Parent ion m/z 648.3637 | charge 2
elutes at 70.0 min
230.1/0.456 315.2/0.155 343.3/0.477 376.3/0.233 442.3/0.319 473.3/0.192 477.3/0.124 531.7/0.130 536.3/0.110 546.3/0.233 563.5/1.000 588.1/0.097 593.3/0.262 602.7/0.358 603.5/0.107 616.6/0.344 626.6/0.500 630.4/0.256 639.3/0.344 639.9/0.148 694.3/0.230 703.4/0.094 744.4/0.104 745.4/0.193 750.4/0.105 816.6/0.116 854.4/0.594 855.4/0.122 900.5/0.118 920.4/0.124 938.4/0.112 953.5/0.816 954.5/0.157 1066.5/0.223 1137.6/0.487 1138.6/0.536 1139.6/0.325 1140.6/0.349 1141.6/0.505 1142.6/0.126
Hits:
1) (tmt)-LVC(cam)TGC(cam)K(tmt) (very high)
Formula: C49[13C]8H100N12[15N]2O15S2 | Calculated monoisotopic mass: 1294.7143 Da | Precursor mass error: -1.1 ppm | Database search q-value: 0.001 | Precursor neutral mass: 1294.713 Da | Cleavage: one end was not made by the enzyme | Stretches of unproven order: none
Labelled peaks:
230.1/0.456(?) 315.2/0.155(a1) 343.3/0.477(b1) 376.3/0.233(y1) 442.3/0.319(b2) 473.3/0.192(?) 477.3/0.124(y6²⁺) 531.7/0.130(?) 536.3/0.110(y2) 546.3/0.233(?) 563.5/1.000(?) 588.1/0.097(?) 593.3/0.262(y3) 602.7/0.358(?) 603.5/0.107(?) 616.6/0.344(?) 626.6/0.500(?) 630.4/0.256(?) 639.3/0.344(parent-H2O²⁺) 639.9/0.148(?) 694.3/0.230(y4) 703.4/0.094(b4) 744.4/0.104(?) 745.4/0.193(?) 750.4/0.105(?) 816.6/0.116(?) 854.4/0.594(y5) 855.4/0.122(y5+i) 900.5/0.118(?) 920.4/0.124(b6) 938.4/0.112(?) 953.5/0.816(y6) 954.5/0.157(y6+i) 1066.5/0.223(?) 1137.6/0.487(?) 1138.6/0.536(?) 1139.6/0.325(?) 1140.6/0.349(?) 1141.6/0.505(?) 1142.6/0.126(?)

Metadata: Sample source (organism): Mus musculus. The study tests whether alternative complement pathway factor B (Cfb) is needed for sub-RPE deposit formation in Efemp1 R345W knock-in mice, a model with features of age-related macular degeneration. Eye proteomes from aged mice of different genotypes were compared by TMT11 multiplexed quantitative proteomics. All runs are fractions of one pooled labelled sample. Protease used: trypsin. The instrument in this experiment was Orbitrap Fusion Lumos; ions were fragmented by CID. Fragment masses are of low resolution, good to about 0.5 m/z.